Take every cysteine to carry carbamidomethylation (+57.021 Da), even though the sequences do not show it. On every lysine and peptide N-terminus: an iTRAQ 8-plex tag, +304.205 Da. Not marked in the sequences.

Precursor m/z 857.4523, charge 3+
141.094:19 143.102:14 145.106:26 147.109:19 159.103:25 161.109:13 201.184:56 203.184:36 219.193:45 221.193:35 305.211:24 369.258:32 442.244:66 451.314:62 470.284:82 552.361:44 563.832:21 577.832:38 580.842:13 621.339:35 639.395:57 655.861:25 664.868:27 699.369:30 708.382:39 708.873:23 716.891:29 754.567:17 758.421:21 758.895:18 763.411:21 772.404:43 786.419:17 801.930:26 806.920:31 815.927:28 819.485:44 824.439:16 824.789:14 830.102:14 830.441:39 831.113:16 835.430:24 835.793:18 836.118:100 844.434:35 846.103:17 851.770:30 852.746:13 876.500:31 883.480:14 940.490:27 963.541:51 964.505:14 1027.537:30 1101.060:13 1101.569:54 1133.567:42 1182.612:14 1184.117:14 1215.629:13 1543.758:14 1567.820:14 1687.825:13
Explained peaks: 451.31: y(1); 552.36: y(2); 639.40: y(3); 786.42: y(4); 883.48: y(5); 442.24: y(5)++; 940.49: y(6); 1027.54: y(7); 369.26: b(1)++; 470.28: b(3)++; 577.83: b(5)++; 621.34: b(6)++; 664.87: b(7)++; 708.38: b(8)++; 772.40: b(9)++; 815.93: b(10)++; 1687.83: b(11); 844.43: b(11)++; 819.49: y(5)-CH4SO; 876.50: y(6)-CH4SO; 963.54: y(7)-CH4SO; 655.86: b(7)-H2O++; 699.37: b(8)-H2O++; 763.41: b(9)-H2O++; 806.92: b(10)-H2O++; 835.43: b(11)-H2O++; 836.12: parent-CH4SO+++; 851.77: parent-NH3+++; 305.21: whole tag; 708.87: b(8)++ isotope
Candidate peptides:
#1 KSDSQSSSQSGPM(+15.99)STK, probability 0.90
#2 KSDSQSSSQSGP(+15.99)MSTK, probability 0.05
Theoretical neutral mass: 2569.3422 Da
Precursor mass error: -2.8 ppm
Matched intensity: 59%
Bonds covered: 13 of 15
Observed mass: 2569.335 Da
Residues whose order the peaks leave open: S2-D3, S4-Q5

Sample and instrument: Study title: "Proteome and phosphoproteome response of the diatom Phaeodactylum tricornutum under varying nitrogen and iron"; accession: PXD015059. The sample was sourced from Phaeodactylum tricornutum. Experimental condition: material: cells; fraction: fraction 4. These spectra were measured on LTQ Orbitrap Velos.